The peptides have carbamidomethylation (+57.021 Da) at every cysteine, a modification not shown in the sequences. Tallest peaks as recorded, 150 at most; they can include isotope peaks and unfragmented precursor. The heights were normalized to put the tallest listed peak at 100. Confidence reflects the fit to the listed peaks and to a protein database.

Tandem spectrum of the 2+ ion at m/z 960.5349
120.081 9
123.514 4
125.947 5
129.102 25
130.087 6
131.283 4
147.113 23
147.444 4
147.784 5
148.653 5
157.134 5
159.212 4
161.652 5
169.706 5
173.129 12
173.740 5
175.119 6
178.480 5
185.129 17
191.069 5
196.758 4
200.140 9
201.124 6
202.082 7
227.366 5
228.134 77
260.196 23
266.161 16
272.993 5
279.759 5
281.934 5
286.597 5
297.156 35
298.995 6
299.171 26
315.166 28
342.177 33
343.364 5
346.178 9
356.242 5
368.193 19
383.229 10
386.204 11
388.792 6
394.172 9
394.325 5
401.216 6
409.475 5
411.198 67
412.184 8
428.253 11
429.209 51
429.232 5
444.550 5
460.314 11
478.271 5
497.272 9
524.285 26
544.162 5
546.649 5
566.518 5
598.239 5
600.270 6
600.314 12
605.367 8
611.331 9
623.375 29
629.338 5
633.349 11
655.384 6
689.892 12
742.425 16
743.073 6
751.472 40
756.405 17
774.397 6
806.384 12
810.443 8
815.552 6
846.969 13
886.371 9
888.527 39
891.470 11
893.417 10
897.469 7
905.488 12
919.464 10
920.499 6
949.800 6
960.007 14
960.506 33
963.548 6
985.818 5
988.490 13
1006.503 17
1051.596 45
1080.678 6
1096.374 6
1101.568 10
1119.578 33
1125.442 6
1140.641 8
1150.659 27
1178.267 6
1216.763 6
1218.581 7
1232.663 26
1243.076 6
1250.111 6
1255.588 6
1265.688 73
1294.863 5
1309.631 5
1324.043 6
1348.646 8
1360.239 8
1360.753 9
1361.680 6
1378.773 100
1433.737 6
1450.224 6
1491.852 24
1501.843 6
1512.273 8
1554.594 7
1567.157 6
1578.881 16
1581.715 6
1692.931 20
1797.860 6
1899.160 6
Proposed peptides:
  (+43.01)-ALNSIIDVYHKYSLIK (near certain, 99%)
Elemental formula: C89H142N22O25 | Calculated monoisotopic mass: 1919.0516 Da | Precursor error: +1.9 ppm | Cleavages seen: 14 of 15 | Organism: Homo sapiens | Precursor neutral mass: 1919.055 Da | Order not fixed by the main ion series: A1-L2
Fragment ions: 147.11 = y1, 260.20 = y2, 460.31 = y4, 623.38 = y5, 751.47 = y6, 888.53 = y7, 1051.60 = y8, 1150.66 = y9, 1265.69 = y10, 633.35 = y10 2+, 1378.77 = y11, 689.89 = y11 2+, 1491.85 = y12, 1578.88 = y13, 1692.93 = y14, 846.97 = y14 2+, 228.13 = b2, 342.18 = b3, 429.21 = b4, 655.38 = b6, 774.40 = b13 2+, 129.10 = y1-H2O, 130.09 = y1-NH3, 605.37 = y5-H2O, 411.20 = b4-H2O, 412.18 = b4-NH3, 524.29 = b5-H2O, 200.14 = a2, 401.22 = a4, 173.13 = internal SI-CO, 201.12 = internal SI, 202.08 = internal NS, 266.16 = internal HK, 297.16 = internal LNS-H2O, 315.17 = internal LNS, 428.25 = internal LNSI, 429.23 = internal SIID

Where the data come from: organism=Homo sapiens. Conditions of this sample: clinical group: histologically normal; time: adult; material: natural killer cells; extract: basic reversed-phase peptide fractionation; method: basic reversed-phase fractionation, LTQ Orbitrap Elite; fraction: 02. The digest was prepared with trypsin. Precursor fragmentation: HCD.